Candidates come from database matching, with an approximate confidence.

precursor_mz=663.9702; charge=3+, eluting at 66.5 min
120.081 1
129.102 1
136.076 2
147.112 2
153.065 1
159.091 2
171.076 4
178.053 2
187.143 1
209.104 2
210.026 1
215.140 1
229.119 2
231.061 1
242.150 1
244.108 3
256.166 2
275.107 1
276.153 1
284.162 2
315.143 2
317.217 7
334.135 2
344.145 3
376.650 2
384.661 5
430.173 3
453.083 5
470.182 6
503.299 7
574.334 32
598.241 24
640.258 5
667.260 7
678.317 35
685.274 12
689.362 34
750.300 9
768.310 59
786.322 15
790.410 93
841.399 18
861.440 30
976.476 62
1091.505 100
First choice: AHNM(ox)QSTLDDATDAWGIK (firm)
Calculated mass: 1988.8898 Da
Share of listed intensity explained: 85%
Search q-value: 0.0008
Protein's organism: Homo sapiens
Termini: one end was not made by the enzyme
Order not shown by the fragments: A1-H2, N3-M4, G16-I17
Marked peaks: y1 at 147.112, y3 at 317.217, y4 at 503.299, y5 at 574.334, y6 at 689.362, y7 at 790.410, y8 at 861.440, y9 at 976.476, y10 at 1091.505, b2 at 209.104, b4 at 470.182, b5 at 598.241, b6 at 685.274, b7 at 786.322, y1-H2O at 129.102, b6-H2O at 667.260, b6-H2O²⁺ at 334.135, b7-H2O at 768.310, b7-H2O²⁺ at 384.661, internal-TL-CO at 187.143, internal-TL at 215.140, internal-LD at 229.119, internal-DD at 231.061, internal-WG at 244.108, internal-AWG at 315.143, internal-LDD at 344.145, internal-DAWG at 430.173, W immonium at 159.091

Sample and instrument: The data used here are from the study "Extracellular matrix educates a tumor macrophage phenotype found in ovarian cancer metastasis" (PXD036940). Organism: Homo sapiens. The study asks whether the tumor extracellular matrix directly educates tumor-associated macrophage phenotypes in ovarian cancer omental metastasis. Patient metastatic tissues were decellularized, and their ECM composition was profiled by ECM-focused proteomics; these profiles were grouped into ECM composition groups and related to disease score and immune cell counts. Monocytes were then cultured on the decellularized tissues. The sample: clinical group: ovarian cancer metastasis; extract: ECM enrichment, urea solubilization, trypsin digest. Peptides were produced with trypsin as the protease. Measured on Q Exactive.